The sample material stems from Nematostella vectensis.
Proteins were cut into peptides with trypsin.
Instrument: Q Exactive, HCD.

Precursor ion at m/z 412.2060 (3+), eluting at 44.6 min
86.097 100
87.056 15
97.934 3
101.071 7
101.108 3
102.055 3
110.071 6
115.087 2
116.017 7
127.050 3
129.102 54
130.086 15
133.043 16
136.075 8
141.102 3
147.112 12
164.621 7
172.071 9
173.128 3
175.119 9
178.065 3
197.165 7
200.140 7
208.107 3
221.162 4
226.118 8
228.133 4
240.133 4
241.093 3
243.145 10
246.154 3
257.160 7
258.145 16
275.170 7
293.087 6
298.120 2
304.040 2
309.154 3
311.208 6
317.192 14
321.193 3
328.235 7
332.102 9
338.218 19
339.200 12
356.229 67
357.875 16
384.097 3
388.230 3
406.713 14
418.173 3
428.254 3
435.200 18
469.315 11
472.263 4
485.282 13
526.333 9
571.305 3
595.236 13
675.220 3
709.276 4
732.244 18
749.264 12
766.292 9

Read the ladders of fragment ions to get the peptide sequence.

Precursor record: m/z 412.2060 | charge 3+ | neutral mass 1233.596 Da.

From the C-terminus, the y series, with water plus one proton (19.018) as its origin:
y1 147.112: +128.094 = K
y2 275.170: +128.058 = Q
y3 435.200: +160.030 = C(+57.02)
y4 595.236: +160.036 = C(+57.02)
y5 709.276: +114.040 = N
y6 766.292: +57.016 = G
MH+ exceeds the last y ion by 468.31, corresponding to unidentified residues

From the N-terminus, the b series, with one proton (1.007) as its origin:
b2 243.145: +242.138 = a gap (could be E + L/I, or K + N, in either order)
b3 356.229: +113.084 = L/I
b4 469.315: +113.086 = L/I
b5 526.333: +57.018 = G

Putting the steps together: [gap 242.138]LLGNC(+57.02)C(+57.02)QK. This is not a full sequence. L = Leu or Ile.

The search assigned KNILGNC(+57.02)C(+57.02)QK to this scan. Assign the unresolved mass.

KN weighs 242.138, for the gap of 242.138.
The peptide's calculated mass is 1233.596 Da.

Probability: 99%
Assigned peaks: 86.097 = imm(L/I); 87.056 = imm(N); 101.071 = imm(Q); 101.108 = a(1); 129.102 = y(1)-H2O; 130.086 = y(1)-NH3; 133.043 = imm(C(cam)); 147.112 = y(1); 172.071 = internal-GN; 200.140 = internal-NI-CO; 226.118 = b(2)-NH3; 228.133 = internal-NI; 243.145 = b(2); 257.160 = y(2)-H2O; 258.145 = y(2)-NH3; 275.170 = y(2); 298.120 = y(4)++; 328.235 = a(3); 332.102 = internal-GNC(+57.02); 338.218 = b(3)-H2O; 339.200 = b(3)-NH3; 356.229 = b(3); 418.173 = y(3)-NH3; 435.200 = y(3); 469.315 = b(4); 526.333 = b(5); 595.236 = y(4); 709.276 = y(5); 749.264 = y(6)-NH3; 766.292 = y(6)